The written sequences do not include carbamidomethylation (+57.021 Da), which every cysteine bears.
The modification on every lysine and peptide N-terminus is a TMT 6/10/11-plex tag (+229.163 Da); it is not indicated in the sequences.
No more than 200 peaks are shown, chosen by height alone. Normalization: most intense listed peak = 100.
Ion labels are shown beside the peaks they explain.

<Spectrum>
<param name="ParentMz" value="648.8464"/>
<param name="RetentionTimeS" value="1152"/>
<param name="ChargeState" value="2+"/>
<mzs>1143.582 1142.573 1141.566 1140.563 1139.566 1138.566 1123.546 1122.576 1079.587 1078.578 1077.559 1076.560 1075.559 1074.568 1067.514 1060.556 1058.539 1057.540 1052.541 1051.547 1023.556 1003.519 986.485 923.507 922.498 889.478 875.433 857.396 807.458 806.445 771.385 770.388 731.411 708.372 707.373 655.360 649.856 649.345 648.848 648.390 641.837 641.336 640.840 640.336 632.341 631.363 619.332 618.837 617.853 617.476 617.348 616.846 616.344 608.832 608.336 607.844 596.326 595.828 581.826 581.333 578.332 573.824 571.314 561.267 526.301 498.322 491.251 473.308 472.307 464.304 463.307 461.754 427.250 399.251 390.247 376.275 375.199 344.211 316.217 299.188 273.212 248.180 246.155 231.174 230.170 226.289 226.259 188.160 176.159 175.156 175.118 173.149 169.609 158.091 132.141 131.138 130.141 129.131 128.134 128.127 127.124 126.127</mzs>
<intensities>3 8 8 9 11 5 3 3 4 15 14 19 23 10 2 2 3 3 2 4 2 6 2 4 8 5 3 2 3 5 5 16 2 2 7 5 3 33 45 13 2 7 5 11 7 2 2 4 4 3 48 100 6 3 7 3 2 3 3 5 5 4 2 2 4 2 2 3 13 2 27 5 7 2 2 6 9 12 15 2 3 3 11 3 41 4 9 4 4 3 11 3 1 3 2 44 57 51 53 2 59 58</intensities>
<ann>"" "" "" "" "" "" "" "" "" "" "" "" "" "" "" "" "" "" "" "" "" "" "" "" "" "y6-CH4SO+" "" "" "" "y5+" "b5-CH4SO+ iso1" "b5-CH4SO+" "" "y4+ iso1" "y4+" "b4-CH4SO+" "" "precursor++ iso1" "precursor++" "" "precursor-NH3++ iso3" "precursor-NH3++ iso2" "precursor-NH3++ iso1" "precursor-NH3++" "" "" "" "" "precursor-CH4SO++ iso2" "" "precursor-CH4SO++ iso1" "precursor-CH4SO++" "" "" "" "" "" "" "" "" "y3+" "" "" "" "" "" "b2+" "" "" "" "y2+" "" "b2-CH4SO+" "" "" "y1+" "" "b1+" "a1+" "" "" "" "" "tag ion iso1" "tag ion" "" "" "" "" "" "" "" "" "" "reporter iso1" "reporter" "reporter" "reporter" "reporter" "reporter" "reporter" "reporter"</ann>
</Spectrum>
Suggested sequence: NM[Oxidation]VEDSK
Confidence in the match: very high
Chemical formula: C48[13C]8H95N11[15N]2O19S
Error: -1.1 ppm
Explained intensity: 67%
Backbone bonds with an ion: 6 of 6
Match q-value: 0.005
Protein: Structural maintenance of chromosomes protein 2 (SMC2, O95347)
Protein's organism: Homo sapiens
Neutral mass: 1295.678 Da
Stretches of unproven order: none

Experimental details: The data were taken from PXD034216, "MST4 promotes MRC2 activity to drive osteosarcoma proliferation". The sample was obtained from Homo sapiens. Experimental condition: strain: SaOS-2; material: osteosarcoma cells; tmt mix: MST4 overexpression and empty vector control, three replicates each. Digestion was done with trypsin. The spectra come from Orbitrap Fusion, and fragmentation was by HCD.